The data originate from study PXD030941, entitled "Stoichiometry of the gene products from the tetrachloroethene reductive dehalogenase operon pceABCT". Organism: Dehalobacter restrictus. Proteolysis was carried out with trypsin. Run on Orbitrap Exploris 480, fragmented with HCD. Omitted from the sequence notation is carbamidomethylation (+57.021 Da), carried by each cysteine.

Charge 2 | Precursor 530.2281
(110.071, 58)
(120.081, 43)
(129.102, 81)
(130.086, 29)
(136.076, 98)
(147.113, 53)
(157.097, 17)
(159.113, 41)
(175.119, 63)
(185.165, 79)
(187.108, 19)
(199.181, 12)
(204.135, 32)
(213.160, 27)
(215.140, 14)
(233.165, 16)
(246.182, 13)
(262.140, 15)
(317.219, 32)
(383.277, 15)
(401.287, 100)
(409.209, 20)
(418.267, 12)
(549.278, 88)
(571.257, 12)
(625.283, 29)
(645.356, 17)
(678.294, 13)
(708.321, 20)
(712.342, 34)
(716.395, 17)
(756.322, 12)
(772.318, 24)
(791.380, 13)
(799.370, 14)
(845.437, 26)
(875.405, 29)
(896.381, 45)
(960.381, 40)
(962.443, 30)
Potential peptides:
  VGMM[+15.9949]TDFDK, probability 0.65
  VGM[+15.9949]MTDFDK, probability 0.30
Positional isomers that this scan does not fully resolve.
Source protein: DNA-directed RNA polymerase subunit alpha (rpoA, A0A857DEH5) | Protein positions: 185-193 | Taxon: Dehalobacter restrictus
Fragment matches (first sequence):
| m/z | ion |
|---|---|
| 120.081 | imm(F) |
| 129.102 | a2 |
| 130.086 | y1-NH3 |
| 147.113 | y1 |
| 157.097 | b2 |
| 262.140 | y2 |
| 409.209 | y3 |
| 625.283 | y5 |
| 708.321 | y6-CH4SO |
| 772.318 | y6 |
| 896.381 | y8-CH4SO |
| 960.381 | y8 |